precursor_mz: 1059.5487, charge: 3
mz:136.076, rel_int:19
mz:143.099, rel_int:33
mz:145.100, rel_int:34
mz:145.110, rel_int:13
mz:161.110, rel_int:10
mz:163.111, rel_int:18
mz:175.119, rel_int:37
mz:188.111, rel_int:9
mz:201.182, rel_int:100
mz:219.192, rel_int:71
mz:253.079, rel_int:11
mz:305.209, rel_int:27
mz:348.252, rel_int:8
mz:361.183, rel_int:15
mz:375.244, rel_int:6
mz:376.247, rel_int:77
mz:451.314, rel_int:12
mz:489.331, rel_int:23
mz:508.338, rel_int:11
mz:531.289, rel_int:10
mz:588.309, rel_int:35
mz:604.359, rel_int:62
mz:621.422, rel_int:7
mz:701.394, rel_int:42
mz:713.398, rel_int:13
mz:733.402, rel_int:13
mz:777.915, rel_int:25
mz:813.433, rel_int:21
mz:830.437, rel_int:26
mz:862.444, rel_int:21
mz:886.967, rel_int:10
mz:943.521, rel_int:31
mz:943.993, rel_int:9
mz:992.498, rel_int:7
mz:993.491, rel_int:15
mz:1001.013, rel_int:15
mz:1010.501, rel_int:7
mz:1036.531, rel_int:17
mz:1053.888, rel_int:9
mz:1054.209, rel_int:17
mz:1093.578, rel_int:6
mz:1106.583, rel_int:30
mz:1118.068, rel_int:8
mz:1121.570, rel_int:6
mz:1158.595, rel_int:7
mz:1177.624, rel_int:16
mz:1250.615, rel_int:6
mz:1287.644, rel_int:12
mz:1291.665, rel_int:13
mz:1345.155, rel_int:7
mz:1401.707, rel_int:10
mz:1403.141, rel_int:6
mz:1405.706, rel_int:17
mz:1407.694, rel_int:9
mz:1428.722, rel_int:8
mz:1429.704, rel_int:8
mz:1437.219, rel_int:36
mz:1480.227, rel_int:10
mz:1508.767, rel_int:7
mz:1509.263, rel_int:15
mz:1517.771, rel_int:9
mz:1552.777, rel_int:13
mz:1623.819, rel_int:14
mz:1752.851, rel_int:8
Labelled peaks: no ion series assigned
Candidate: unassigned
Neutral mass: 3175.624 Da

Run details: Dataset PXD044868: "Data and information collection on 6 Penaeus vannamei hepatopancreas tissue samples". Sample from Penaeus vannamei. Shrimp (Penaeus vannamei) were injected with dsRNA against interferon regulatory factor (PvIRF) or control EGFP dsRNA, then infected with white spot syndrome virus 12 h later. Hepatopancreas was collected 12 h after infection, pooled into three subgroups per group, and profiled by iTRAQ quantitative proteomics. Digestion protease: trypsin. Run on Q Exactive HF.